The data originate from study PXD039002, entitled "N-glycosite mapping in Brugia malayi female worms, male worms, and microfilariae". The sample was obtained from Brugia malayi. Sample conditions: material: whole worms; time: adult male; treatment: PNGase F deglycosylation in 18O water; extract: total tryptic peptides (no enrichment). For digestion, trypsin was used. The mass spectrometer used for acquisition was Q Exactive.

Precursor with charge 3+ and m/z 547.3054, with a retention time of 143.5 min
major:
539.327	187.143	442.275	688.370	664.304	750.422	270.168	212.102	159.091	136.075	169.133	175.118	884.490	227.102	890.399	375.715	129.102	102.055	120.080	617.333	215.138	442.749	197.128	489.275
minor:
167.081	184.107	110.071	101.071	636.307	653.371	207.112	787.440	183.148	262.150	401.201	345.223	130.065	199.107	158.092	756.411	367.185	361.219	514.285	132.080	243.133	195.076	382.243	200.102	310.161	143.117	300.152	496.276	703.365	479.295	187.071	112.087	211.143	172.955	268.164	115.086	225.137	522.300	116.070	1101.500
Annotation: [(175.118, "y1"), (262.150, "y2"), (361.219, "y3"), (489.275, "y4"), (617.333, "y5"), (688.370, "y6"), (787.440, "y7"), (884.490, "y8"), (442.749, "y8++"), (215.138, "b2"), (401.201, "b4"), (514.285, "b5"), (756.411, "b7"), (158.092, "y1-NH3"), (197.128, "b2-H2O"), (496.276, "b5-H2O"), (187.143, "a2"), (268.164, "int PVA"), (300.152, "int IEG"), (101.071, "imm Q"), (102.055, "imm E"), (112.087, "imm R-NH3")]
Likeliest peptide: TIEGILEPVAQQVSR
Confidence: confident, 99%
Modified residues: none
Chemical formula: C71H122N20O24
Calculated monoisotopic mass: 1638.8941 Da
Precursor mass error: +0.2 ppm
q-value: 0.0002
Neutral mass: 1638.894 Da
Order taken from the database: T1-I2, E3-G4, L6-E7